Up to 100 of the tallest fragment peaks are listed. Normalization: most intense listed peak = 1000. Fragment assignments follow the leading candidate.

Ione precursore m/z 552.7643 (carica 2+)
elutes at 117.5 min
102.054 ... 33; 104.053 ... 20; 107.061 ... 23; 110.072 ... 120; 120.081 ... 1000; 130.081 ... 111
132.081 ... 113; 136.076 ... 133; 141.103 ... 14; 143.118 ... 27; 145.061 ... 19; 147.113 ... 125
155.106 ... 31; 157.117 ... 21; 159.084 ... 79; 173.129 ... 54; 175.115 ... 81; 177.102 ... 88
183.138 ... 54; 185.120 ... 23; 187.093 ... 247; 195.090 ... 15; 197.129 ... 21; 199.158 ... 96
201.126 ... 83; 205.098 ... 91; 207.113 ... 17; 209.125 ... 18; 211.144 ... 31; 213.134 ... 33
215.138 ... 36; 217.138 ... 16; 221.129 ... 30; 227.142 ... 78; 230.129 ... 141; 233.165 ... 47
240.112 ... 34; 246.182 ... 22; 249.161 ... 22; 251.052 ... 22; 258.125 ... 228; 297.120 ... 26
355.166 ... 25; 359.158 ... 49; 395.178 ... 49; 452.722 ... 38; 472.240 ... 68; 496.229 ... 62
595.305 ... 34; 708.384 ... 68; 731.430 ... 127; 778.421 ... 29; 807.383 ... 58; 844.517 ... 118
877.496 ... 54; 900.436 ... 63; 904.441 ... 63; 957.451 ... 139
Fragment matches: 147.113 [y1], 246.182 [y2], 395.178 [y3], 900.436 [y8], 957.451 [y9], 205.098 [b2], 177.102 [a2], 120.081 [immonium F]
Peptide matches:
  FGGSFLTC[Methylthio]VK | 99%
Mods: methylthio (MMTS) blocking on C8
Chemical formula: C50H77N11O13S2
Calculated monoisotopic mass: 1103.5144 Da
Share of listed intensity explained: 35%
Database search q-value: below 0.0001
Measured neutral mass: 1103.514 Da
Order not shown by the fragments: G3-T7

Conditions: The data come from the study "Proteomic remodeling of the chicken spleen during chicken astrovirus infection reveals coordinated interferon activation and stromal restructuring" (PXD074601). This one is from Gallus gallus. Digestion enzyme: trypsin. Note that the instrument was Q Exactive.